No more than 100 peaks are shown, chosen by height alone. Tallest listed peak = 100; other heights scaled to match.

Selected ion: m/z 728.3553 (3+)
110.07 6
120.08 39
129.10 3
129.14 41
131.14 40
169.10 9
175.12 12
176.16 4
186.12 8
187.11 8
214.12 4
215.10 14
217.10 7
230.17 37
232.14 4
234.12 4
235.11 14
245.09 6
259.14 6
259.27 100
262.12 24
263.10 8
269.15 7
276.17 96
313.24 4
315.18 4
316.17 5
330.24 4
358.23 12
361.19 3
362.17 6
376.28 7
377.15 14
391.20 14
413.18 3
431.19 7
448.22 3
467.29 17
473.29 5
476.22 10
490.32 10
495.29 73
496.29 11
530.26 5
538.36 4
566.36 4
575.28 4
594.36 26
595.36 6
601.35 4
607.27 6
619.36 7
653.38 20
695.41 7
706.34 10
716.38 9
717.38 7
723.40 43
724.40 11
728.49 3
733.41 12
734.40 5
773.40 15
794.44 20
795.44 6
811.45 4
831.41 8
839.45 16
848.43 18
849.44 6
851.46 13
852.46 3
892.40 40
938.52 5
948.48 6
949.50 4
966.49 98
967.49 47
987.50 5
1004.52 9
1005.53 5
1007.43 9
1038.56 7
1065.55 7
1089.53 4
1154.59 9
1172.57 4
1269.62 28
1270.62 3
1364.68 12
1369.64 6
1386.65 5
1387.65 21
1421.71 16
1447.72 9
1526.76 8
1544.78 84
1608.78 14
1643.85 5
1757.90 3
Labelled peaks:
- 175.12: y1+ +R
- 276.17: y2+ +T
- 391.20: y3+ +D
- 607.27: y5+ +TD
- 706.34: y6+ +V
- 892.40: y8+ +GE
- 1007.43: y9+ +D
- 1364.68: y10+ +K[TMT6plex]
- 1608.78: y12+ +PM[Oxidation]
- 215.10: b2+ +VD
- 362.17: b3+ +F
- 476.22: b4+ +N
- 575.28: b5+ +V
- 259.14: y2-NH3+
- 1447.72: y11-CH4SO+
- 1544.78: y12-CH4SO+
- 1643.85: y13-CH4SO+
- 1757.90: y14-CH4SO+
- 187.11: a2+
- 448.22: a4+
- 361.19: int FNV
- 377.15: int DFN
- 717.38: int PM[Oxidation]K[TMT6plex]D
- 120.08: imm. F
- 230.17: intact tag
- 129.14: tag reporter
- 131.14: tag reporter
Best candidate: VDFNVPM[Oxidation]K[TMT6plex]DGEVTDDTR (confident)
Elemental formula: C89[13C]4H148N23[15N]O34S; Mass error: +1.2 ppm; Intensity explained: 37%; Bond coverage: 12 of 16; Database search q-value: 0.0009; Source protein: Phosphoglycerate kinase (pgk, P40924); Protein positions: 20-36; Taxon: Bacillus subtilis; Precursor neutral mass: 2182.044 Da; Order taken from the database: V1-D2, P6-M7, G10-E11, T13-D14

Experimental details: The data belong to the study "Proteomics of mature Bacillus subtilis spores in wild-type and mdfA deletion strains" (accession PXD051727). This one is from Bacillus subtilis PY79. Sample conditions: strain: PY79; material: mature spores; extract: high pH reversed-phase peptide fraction; fraction: 1. Proteins were subjected to digestion with trypsin. Which instrument? Orbitrap Fusion.